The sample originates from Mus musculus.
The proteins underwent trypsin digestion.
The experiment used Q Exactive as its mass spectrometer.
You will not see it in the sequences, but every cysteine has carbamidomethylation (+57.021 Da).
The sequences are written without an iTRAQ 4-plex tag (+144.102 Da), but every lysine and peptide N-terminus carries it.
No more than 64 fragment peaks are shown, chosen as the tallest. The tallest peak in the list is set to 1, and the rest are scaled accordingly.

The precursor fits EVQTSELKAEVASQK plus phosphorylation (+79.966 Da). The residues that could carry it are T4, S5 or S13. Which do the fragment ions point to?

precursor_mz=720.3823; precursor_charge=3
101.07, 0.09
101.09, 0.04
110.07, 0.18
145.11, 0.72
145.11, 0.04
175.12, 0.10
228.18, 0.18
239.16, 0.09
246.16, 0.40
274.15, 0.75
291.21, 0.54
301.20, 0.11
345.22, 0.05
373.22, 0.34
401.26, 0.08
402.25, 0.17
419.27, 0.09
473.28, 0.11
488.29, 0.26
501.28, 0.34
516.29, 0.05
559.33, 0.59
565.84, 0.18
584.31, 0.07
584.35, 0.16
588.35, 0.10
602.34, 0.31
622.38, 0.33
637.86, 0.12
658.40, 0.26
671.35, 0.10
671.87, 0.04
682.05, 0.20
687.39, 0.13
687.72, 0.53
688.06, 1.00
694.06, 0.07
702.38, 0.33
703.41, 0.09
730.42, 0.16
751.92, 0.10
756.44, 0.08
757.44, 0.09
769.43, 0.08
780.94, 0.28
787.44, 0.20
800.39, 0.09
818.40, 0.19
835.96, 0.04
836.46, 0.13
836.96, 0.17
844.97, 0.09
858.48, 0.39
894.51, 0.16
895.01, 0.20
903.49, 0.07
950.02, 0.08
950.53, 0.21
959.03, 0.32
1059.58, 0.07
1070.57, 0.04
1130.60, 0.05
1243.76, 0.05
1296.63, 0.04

Putting the modification on S13 matches b8²⁺ at 602.34, b9²⁺ at 637.86 and b10²⁺ at 702.38; putting it on S5 does not. Judged by b8²⁺ at 602.34, b9²⁺ at 637.86 and b10²⁺ at 702.38, the fit is to S13 and not to T4. The answer is S13, corresponding to EVQTSELKAEVAS[Phospho]QK.

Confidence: confident, 99%
Peak annotations:
- 101.07: Imm-Q
- 145.11: tag ion
- 246.16: a1
- 274.15: b1
- 291.21: y1
- 345.22: a2
- 373.22: b2
- 401.26: y2-H2O
- 402.25: y2-NH3
- 419.27: y2
- 473.28: a3
- 488.29: y3-H3PO4
- 501.28: b3
- 559.33: y4-H3PO4
- 565.84: y8-H3PO4²⁺
- 584.31: b4-H2O
- 602.34: b8²⁺
- 622.38: y9-H3PO4²⁺
- 637.86: b9²⁺
- 658.40: y5-H3PO4
- 671.35: b5-H2O
- 687.72: prec-H3PO4³⁺
- 688.06: prec-H3PO4³⁺+i
- 702.38: b10²⁺
- 730.42: y11-H3PO4²⁺
- 751.92: b11²⁺
- 780.94: y12-H3PO4²⁺
- 787.44: b12²⁺
- 800.39: b6-H2O
- 818.40: b6
- 844.97: y13-H3PO4²⁺
- 858.48: y7-H3PO4
- 894.51: y14-H3PO4²⁺
- 895.01: y14-H3PO4²⁺+i
- 1243.76: y9-H3PO4